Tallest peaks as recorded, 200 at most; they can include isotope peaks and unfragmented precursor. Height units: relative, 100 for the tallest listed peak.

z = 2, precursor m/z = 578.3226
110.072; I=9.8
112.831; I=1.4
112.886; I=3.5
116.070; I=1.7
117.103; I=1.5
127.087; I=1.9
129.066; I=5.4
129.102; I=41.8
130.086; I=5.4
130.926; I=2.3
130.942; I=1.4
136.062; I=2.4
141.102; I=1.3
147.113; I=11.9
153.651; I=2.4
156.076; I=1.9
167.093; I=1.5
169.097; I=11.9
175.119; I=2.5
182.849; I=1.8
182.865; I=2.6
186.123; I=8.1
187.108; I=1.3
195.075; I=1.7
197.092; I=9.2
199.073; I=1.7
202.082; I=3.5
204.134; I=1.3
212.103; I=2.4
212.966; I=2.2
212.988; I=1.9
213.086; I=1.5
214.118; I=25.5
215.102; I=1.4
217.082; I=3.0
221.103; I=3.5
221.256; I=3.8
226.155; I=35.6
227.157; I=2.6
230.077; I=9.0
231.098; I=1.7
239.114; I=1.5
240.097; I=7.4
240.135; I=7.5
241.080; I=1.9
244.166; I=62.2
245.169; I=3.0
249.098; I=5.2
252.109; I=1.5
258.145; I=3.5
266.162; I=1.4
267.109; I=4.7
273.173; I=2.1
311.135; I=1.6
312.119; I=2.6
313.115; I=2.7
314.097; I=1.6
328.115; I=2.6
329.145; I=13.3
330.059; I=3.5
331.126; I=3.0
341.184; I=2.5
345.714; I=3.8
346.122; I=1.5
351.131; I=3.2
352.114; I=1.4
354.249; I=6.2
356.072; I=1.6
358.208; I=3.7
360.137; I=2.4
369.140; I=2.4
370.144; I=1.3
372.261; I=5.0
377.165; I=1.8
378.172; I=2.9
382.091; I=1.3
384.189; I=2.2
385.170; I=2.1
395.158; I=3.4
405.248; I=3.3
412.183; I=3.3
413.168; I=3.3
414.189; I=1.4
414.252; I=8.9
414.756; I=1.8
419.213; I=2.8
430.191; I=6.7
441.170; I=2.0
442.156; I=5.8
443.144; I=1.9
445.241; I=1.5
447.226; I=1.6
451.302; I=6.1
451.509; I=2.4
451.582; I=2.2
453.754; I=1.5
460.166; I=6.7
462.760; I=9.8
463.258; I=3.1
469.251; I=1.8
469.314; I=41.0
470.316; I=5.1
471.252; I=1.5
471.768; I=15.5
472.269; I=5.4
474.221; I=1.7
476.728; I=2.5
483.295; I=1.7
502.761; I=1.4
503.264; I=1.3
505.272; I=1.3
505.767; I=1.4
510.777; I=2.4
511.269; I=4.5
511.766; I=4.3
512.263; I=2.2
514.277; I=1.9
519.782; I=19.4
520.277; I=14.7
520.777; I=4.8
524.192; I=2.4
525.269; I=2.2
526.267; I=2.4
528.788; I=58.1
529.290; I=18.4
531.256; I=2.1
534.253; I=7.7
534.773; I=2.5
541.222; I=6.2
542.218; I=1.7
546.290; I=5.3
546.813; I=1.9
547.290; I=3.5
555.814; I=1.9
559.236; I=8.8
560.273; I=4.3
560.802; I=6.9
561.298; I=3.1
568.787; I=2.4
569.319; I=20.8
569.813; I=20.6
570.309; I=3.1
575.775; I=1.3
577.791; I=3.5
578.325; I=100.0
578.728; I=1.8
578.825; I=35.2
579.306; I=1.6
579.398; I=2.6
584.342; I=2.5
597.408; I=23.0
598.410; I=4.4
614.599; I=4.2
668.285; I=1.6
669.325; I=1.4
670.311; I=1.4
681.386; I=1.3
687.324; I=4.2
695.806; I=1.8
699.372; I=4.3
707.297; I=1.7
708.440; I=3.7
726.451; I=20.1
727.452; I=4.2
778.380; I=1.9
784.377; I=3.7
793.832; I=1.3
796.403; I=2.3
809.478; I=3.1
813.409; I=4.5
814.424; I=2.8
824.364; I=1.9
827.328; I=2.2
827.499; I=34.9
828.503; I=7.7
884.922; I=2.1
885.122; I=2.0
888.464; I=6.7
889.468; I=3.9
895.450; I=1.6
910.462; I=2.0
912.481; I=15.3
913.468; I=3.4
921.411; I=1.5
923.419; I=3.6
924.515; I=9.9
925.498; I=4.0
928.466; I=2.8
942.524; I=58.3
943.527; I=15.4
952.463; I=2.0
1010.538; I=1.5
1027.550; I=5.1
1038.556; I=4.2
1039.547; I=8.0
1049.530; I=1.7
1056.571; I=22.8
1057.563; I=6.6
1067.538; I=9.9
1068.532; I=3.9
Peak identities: y1 +K at 147.11, y2 +P at 244.17, y3 +K at 372.26, y4 +P at 469.31, y5 +K at 597.41, y6 +E at 726.45, y7 +T at 827.50, y7^2 at 414.25, y8 +D at 942.52, y8^2 at 471.77, y9 +N at 1056.57, y9^2 at 528.79, b2 +VN at 214.12, b3 +D at 329.15, b4 +T at 430.19, b5 +E at 559.24, b6 +K at 687.32, b7 +P at 784.38, b8 +K at 912.48, b9^2 +P at 505.27, y1-18 at 129.10, y1-17 at 130.09, y2-18 at 226.16, y3-18 at 354.25, y4-18 at 451.30, y6-18 at 708.44, y7-18^2 at 405.25, y8-18 at 924.52, y8-17 at 925.50, y8-18^2 at 462.76, y9-18 at 1038.56, y9-17 at 1039.55, y9-18^2 at 519.78, y9-17^2 at 520.28, b2-17 at 197.09, b3-18 at 311.14, b3-17 at 312.12, b4-18 at 412.18, b4-17 at 413.17, b5-18 at 541.22, b6-18 at 669.33, b6-17 at 670.31, b8-17 at 895.45, a2 at 186.12, parent-18^2 at 569.32, parent-17^2 at 569.81, parent^2 at 578.33, internal DT-18 at 199.07, internal ND-28 at 202.08, internal TE-18 at 213.09, internal DT at 217.08, internal ND at 230.08, internal TE at 231.10, internal EK-18 at 240.14, internal EK at 258.15, internal NDT-18 at 313.12, internal DTE-18 at 328.12, internal NDT at 331.13, internal DTE at 346.12, internal NDTE at 460.17, internal DTEK at 474.22, internal EKPK at 483.30, y2-18 M+1 at 227.16, y2 M+1 at 245.17, y7^2 M+1 at 414.76, y8-18^2 M+1 at 463.26, y4 M+1 at 470.32, y8^2 M+1 at 472.27, y9-17^2 M+1 at 520.78, y9^2 M+1 at 529.29, parent^2 M+1 at 578.83, y5 M+1 at 598.41, y6 M+1 at 727.45, y7 M+1 at 828.50, y8 M+1 at 943.53
Best candidate: VNDTEKPKPK
Conf.: 0.99
Modifications: none | Calculated mass: 1154.6295 Da | Intensity explained: 73% | From protein: Heat shock protein 42 (HSP42, Q12329) | Position in protein: 341-350 | Protein's organism: Saccharomyces cerevisiae | Cleavage: one end was not made by the enzyme | Stretches of unproven order: none

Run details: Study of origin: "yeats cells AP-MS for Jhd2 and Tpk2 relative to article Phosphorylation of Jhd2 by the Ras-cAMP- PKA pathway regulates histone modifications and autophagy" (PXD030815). The sample was prepared from Saccharomyces cerevisiae. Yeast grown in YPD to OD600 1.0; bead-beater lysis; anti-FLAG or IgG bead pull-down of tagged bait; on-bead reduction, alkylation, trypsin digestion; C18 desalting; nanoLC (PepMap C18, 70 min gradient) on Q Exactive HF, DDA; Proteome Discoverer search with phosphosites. Conditions of this sample: material: affinity-purified protein complexes from cell lysate; medium: YPD rich medium; time: grown to OD600 1.0; extract: anti-FLAG or IgG bead affinity purification, on-bead trypsin digest. The protein sample was treated with trypsin for digestion. The instrument was Q Exactive HF, and the fragmentation method was HCD.